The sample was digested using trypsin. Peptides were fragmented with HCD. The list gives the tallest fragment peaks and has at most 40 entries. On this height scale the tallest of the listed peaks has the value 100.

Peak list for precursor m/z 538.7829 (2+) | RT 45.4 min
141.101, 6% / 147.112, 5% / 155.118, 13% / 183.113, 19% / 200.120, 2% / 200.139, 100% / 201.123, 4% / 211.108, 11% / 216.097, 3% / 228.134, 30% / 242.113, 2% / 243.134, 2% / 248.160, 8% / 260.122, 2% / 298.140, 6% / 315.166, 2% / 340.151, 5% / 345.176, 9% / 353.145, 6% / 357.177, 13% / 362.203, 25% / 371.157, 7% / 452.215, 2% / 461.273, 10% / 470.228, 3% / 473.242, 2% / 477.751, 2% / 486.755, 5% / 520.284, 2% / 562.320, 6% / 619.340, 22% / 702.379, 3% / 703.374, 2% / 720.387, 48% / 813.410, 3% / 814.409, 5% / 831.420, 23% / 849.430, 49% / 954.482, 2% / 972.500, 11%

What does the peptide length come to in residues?
10 amino acid residues.

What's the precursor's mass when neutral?
1075.551 Da, where the mass equals 2 times (m/z − 1.00728).

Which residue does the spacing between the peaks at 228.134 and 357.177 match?
The separation is 129.043, consistent with glutamate (E) at residue mass 129.043.

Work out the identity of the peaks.
mz,ion
147.112,y1 +K
248.160,y2 +T
362.203,y3 +N
461.273,y4 +V
562.320,y5 +T
619.340,y6 +G
720.387,y7 +T
849.430,y8 +E
228.134,b2 +NL
357.177,b3 +E
345.176,y3-NH3
702.379,y7-H2O
831.420,y8-H2O
211.108,b2-NH3
340.151,b3-NH3
200.139,a2
183.113,internal TV-H2O
201.123,internal TV
216.097,internal NT
242.113,internal TGT-H2O
243.134,internal LE
260.122,internal TGT
315.166,internal TVN

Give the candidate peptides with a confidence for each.
NLETGTVNTK
Estimated confidence: 99%